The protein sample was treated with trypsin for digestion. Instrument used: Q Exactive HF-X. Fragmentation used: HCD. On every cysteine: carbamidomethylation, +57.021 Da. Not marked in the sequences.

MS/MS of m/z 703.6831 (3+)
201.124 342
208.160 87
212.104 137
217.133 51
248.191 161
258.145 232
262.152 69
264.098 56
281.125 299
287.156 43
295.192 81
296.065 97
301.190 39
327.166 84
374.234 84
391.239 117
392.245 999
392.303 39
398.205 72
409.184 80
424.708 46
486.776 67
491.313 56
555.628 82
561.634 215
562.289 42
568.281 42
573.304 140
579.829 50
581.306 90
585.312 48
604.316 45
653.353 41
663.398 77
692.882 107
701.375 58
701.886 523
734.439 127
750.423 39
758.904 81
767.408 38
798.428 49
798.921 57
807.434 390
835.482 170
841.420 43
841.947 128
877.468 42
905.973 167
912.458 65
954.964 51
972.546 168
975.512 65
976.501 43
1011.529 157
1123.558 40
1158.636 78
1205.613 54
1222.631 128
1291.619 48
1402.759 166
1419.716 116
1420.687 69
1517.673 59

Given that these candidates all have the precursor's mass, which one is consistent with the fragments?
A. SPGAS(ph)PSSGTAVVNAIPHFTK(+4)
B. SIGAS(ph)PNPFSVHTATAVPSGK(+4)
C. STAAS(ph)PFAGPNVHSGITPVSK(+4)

Option B: SIGAS(ph)PNPFSVHTATAVPSGK(+4). Count of matched b and y ions: 0 for A, 19 for B and 0 for C.

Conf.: very strong, 99%
What each peak is: 208.160 [y2], 295.192 [y3], 392.245 [y4], 491.313 [y5], 663.398 [y7], 734.439 [y8], 835.482 [y9], 972.546 [y10], 486.776 [y10^2], 1158.636 [y12], 579.829 [y12^2], 653.353 [y13^2], 1402.759 [y14], 701.886 [y14^2], 758.904 [y15^2], 807.434 [y16^2], 954.964 [y19^2], 201.124 [b2], 258.145 [b3], 374.234 [y4-H2O], 692.882 [y14-H2O^2], 798.428 [y16-H2O^2], 798.921 [y16-NH3^2], 841.947 [y17-H3PO4^2], 877.468 [y18-H3PO4^2], 905.973 [y19-H3PO4^2], 398.205 [b5-H3PO4], 212.104 [internal-PN], 296.065 [internal-GAS(ph)]